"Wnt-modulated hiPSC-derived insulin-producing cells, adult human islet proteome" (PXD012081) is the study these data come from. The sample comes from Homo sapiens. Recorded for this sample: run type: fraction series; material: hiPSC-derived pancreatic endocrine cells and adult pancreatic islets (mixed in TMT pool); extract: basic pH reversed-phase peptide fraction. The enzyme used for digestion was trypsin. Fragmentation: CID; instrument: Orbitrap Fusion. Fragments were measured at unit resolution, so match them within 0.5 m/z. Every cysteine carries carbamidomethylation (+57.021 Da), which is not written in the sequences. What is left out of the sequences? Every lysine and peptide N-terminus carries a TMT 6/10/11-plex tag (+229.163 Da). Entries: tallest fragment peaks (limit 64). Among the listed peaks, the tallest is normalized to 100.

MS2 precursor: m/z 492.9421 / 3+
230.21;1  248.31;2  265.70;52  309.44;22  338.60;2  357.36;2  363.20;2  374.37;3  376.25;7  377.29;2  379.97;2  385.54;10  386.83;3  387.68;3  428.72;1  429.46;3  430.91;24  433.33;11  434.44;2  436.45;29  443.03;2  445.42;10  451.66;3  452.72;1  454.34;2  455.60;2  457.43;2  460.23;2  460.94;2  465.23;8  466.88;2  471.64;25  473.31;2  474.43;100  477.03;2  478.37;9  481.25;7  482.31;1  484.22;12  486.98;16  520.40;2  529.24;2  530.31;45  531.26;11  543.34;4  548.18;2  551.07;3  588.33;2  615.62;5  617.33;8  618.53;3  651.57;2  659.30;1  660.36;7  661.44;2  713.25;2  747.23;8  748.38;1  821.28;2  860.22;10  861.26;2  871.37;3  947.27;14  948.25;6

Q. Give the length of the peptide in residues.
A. 9 amino acid residues.

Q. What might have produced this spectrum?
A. EDLCISPGK, confident

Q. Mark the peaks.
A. 474.43 [b_6²⁺], 265.70 [y_3²⁺], 530.31 [y_3], 430.91 [b_5²⁺], 309.44 [y_4²⁺], 486.98 [prec-H2O³⁺], 947.27 [b_6], 531.26 [y_3 13C], 433.33 [y_2], 860.22 [b_5], 617.33 [y_4], 465.23 [b_6-H2O²⁺], 747.23 [b_4], 376.25 [y_1], 948.25 [b_6 13C], 618.53 [y_4 13C], 374.37 [b_4²⁺], 861.26 [b_5 13C], 377.29 [y_1 13C], 434.44 [y_2 13C], 748.38 [b_4 13C]

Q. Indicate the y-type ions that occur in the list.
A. y1, y2, y3 and y4.

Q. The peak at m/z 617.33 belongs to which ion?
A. Peak m/z 617.33 -> y_4: the last 4 residues (SPGK), charge 1+.

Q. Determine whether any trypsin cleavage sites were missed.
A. No missed cleavages.